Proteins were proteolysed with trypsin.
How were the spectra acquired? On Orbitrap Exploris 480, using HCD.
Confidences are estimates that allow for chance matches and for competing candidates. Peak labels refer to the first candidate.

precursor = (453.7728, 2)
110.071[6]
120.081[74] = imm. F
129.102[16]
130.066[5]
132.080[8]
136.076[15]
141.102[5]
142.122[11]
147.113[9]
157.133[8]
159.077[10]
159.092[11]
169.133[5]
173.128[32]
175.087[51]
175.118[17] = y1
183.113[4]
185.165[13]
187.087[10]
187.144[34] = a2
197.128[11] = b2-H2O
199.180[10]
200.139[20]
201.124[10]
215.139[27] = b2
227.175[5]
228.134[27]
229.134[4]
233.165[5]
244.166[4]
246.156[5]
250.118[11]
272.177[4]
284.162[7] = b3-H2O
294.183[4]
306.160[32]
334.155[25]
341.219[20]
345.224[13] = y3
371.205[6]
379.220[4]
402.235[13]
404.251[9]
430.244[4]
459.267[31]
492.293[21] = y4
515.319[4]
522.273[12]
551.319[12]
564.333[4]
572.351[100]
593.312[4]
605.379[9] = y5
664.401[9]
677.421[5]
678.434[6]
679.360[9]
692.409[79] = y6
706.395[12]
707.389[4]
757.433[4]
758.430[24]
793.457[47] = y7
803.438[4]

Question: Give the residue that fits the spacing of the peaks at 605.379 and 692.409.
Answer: Observed difference: 87.030. Matching residue: serine (S). Residue mass: 87.032.

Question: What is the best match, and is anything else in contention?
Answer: ITSLFGIR, 99%

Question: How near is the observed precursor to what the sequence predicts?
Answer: Since the calculated m/z is 453.7740, the error works out to -2.7 ppm.

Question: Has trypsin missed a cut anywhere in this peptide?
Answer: None.

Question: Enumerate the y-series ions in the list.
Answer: y1, y3, y4, y5, y6 and y7.

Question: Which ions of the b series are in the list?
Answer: b2.